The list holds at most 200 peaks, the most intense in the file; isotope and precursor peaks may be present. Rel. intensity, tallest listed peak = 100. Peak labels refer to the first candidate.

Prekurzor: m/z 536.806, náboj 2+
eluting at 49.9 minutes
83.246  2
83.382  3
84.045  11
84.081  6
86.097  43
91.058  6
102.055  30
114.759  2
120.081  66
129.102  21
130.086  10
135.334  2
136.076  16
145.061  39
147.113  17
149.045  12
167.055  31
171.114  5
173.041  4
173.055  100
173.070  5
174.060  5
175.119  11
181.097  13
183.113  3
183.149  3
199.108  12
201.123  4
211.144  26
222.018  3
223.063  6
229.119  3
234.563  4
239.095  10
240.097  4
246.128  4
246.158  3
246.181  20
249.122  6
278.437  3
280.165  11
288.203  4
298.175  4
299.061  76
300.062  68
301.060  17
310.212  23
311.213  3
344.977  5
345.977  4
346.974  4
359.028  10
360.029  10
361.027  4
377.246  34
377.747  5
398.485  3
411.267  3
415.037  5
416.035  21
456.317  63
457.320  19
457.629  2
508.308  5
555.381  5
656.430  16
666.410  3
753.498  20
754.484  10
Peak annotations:
  147.113 y1 +K
  246.181 y2 +V
  456.317 y4 +PL
  555.381 y5 +V
  656.430 y6 +T
  377.246 y7++ +P
  173.055 b1 +[Carbamyl]-E
  129.102 y1-H2O
  130.086 y1-NH3
  145.061 a1
  171.114 int. PT-CO
  181.097 int. PT-H2O
  183.113 int. TV-H2O
  183.149 int. PL-CO
  199.108 int. PT
  201.123 int. TV
  211.144 int. PL
  280.165 int. PTV-H2O
  298.175 int. PTV
  310.212 int. VPL
  508.308 int. PTVPL
  84.045 E-H2O immonium
  84.081 K-NH3 immonium
  86.097 L/I immonium
  102.055 E immonium
  120.081 F immonium
  174.060 b1 isotope
  311.213 int. VPL isotope
  377.747 y7++ isotope
  457.320 y4 isotope
Top candidate: [Carbamyl]-EFPTVPLVK (0.99)
Share of listed intensity explained: 60%
Cleavages seen: 7 of 8
Stretches of unproven order: P6-L7

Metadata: The material is from Homo sapiens. Experimental condition: material: lung tissue; clinical group: adjacent non-tumor lung; method: label-free LC-MS/MS, Q Exactive, basic reversed-phase fractionation; fraction: bRPLC fraction 07. The peptides come from proteins digested with trypsin. The spectra were recorded with HCD fragmentation.